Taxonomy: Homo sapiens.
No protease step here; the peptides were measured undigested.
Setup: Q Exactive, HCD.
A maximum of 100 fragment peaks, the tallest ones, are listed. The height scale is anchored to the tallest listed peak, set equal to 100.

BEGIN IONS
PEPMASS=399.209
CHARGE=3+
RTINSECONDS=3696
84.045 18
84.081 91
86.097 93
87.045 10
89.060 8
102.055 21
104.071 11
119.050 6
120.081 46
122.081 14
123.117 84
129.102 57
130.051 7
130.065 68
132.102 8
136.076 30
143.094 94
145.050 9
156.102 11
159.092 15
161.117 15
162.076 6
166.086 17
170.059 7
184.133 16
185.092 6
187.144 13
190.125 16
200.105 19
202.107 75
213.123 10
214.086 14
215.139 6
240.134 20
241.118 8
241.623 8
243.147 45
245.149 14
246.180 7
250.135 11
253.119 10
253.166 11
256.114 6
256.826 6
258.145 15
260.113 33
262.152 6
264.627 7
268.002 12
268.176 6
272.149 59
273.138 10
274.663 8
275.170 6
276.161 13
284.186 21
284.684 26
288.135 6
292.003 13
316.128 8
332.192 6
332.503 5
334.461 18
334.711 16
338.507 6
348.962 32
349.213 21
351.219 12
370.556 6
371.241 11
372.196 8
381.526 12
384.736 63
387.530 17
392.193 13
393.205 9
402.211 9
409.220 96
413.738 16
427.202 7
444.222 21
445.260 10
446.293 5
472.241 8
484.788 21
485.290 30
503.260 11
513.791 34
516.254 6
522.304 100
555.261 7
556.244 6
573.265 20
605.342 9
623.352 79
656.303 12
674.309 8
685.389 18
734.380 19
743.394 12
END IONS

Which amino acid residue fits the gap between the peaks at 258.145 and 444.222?
Observed 186.077, residue mass 186.079, matched to tryptophan (W).

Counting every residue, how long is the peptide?
A total of 9 residues.

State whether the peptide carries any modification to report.
No, nothing to report.

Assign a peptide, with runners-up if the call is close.
KEWETIRSF, 0.99

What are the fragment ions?
84.045  immonium E-H2O
84.081  immonium K-NH3
86.097  immonium L/I
102.055  immonium E
120.081  immonium F
159.092  immonium W
166.086  y1
240.134  b2-H2O
241.118  b2-NH3
253.119  y2
258.145  b2
371.241  internal TIR
392.193  y3-NH3
393.205  parent-H2O³⁺
409.220  y3
427.202  b3-NH3
444.222  b3
522.304  y4
555.261  b4-H2O
556.244  b4-NH3
573.265  b4
605.342  y5-H2O
623.352  y5
656.303  b5-H2O
674.309  b5
734.380  y6-H2O

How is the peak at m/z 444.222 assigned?
mz=444.222; ion=b3; description=the first 3 residues (KEW), charge 1+

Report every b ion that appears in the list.
b2, b3, b4 and b5.

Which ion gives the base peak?
The signal at m/z 522.304 corresponds to y4, namely the last 4 residues (IRSF), charge 1+.

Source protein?
L-aminoadipate-semialdehyde dehydrogenase-phosphopantetheinyl transferase (AASDHPPT, Q9NRN7), residues 155 to 163.